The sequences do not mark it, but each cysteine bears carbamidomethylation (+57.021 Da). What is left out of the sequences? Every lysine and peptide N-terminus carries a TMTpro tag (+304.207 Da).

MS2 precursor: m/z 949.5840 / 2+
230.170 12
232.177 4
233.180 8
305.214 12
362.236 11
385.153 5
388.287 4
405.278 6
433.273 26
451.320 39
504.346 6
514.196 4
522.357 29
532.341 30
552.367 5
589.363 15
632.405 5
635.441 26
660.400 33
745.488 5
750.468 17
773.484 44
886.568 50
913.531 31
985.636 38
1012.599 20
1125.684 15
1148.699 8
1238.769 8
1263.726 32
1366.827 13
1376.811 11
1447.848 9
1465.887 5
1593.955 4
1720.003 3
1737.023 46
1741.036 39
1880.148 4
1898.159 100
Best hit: GAVGALLVYDIAK (0.99)
Modifications: only the fixed ones | Elemental formula: C76[13C]14H150N16[15N]4O23 | Calculated monoisotopic mass: 1897.1534 Da | Bonds covered: 12 of 12 | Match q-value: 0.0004 | Observed mass: 1897.153 Da | Order taken from the database: none
Peak identities:
305.214: tag ion
362.236: b1
405.278: a2
433.273: b2
451.320: y1
504.346: a3
522.357: y2
532.341: b3
589.363: b4
632.405: a5
635.441: y3
660.400: b5
745.488: a6
750.468: y4
773.484: b6
886.568: b7
913.531: y5
985.636: b8
1012.599: y6
1125.684: y7
1148.699: b9
1238.769: y8
1263.726: b10
1366.827: y10
1376.811: b11
1447.848: b12
1465.887: y11
1898.159: parent

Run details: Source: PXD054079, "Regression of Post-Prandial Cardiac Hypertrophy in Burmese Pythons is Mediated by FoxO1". Organism: Python bivittatus. Recorded for this sample: material: heart ventricle tissue; mixed: pooled feeding timepoints (TMT multiplex). enzyme=trypsin. The data come from Q Exactive HF-X. Fragment m/z values are singly charged equivalents where a charge could be assigned, and as recorded otherwise.